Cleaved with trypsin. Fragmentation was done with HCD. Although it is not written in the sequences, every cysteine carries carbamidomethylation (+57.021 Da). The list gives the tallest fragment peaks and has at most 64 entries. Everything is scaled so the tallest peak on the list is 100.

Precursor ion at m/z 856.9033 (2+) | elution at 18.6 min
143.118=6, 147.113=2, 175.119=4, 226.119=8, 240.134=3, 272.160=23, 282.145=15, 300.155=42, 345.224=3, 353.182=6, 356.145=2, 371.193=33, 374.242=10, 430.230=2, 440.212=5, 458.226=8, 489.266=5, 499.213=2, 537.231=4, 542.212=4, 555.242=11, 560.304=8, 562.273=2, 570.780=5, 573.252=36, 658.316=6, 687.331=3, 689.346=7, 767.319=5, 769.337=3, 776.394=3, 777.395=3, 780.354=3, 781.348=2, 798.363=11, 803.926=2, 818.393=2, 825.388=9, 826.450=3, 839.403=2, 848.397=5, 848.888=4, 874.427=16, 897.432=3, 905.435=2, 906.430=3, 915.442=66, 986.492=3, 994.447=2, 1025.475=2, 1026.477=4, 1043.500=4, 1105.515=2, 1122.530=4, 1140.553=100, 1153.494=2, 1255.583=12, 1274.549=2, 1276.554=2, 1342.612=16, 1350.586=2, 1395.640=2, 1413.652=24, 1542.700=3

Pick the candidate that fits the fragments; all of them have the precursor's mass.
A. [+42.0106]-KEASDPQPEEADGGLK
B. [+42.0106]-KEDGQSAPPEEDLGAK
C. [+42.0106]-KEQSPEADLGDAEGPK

The answer is [+42.0106]-KEASDPQPEEADGGLK, option A. How many b and y ions match? 20 for A, 4 for B and 5 for C.

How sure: 98%
Peaks accounted for: y11 = 1140.553; y9 = 915.442; b2 = 300.155; b5 = 573.252; b3 = 371.193; y14 = 1413.652; a2 = 272.160; y13 = 1342.612; b2-H2O = 282.145; y12 = 1255.583; b7 = 798.363; b5-H2O = 555.242; y4 = 374.242; y6 = 560.304; internal PQ = 226.119; b4 = 458.226; y7 = 689.346; a1 = 143.118; b3-H2O = 353.182; b4-H2O = 440.212; y11++ = 570.780; y5 = 489.266; prec-NH3++ = 848.397; y10-NH3 = 1026.477; internal PEEAD = 542.212; y10 = 1043.500; y9-H2O = 897.432; y15 = 1542.700; b7-H2O = 780.354; y8 = 818.393; internal PEE = 356.145; a4 = 430.230; b10 = 1153.494; y14-H2O = 1395.640; y1 = 147.113; y11-NH3++ = 562.273